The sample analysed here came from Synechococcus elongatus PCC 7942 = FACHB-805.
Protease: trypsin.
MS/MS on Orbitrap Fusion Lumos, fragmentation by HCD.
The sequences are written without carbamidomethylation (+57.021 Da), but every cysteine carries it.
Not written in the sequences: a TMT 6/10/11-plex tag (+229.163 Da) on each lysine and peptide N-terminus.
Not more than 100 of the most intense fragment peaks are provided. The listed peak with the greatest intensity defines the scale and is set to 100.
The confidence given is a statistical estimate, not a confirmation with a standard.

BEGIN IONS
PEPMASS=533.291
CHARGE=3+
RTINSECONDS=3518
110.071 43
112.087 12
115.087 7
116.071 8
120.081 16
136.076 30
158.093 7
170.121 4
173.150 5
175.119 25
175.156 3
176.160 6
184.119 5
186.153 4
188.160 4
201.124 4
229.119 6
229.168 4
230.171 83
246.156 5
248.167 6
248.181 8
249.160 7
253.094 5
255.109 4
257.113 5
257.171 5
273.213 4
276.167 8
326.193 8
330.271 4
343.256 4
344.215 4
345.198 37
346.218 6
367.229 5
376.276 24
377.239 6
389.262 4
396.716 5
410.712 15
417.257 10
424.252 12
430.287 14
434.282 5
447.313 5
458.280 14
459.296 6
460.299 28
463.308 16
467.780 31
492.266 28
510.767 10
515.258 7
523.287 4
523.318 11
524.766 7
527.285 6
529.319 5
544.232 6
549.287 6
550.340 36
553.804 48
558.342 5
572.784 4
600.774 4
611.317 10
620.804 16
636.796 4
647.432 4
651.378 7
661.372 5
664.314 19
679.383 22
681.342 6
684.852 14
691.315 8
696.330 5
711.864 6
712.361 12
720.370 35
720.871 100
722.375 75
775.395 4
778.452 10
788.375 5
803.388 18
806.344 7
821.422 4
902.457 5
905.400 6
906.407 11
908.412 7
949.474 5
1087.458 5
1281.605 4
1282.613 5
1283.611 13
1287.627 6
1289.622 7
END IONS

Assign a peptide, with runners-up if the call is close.
FDGDRVESSK (confidence 0.99)

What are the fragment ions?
[(230.171, "cleaved tag"), (553.804, "y8^2"), (550.340, "y3"), (467.780, "y6^2"), (492.266, "b2"), (376.276, "y1"), (679.383, "y4"), (664.314, "b4"), (803.388, "b5-NH3"), (120.081, "immonium F"), (463.308, "y2"), (410.712, "b5^2"), (112.087, "immonium R-NH3"), (611.317, "y9^2"), (778.452, "y5"), (524.766, "b7^2"), (549.287, "b3"), (527.285, "p-H2O^3"), (377.239, "b1"), (902.457, "b6-NH3"), (661.372, "y4-H2O")]

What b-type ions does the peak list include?
b1, b2, b3, b4, b5 and b7.

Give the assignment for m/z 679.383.
The signal at m/z 679.383 corresponds to y4, namely the last 4 residues (ESSK), charge 1+.

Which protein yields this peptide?
ANL02 (Synpcc7942_B2656, Q8KUX3), residues 182 to 191.

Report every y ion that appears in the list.
y1, y2, y3, y4, y5, y6, y8 and y9.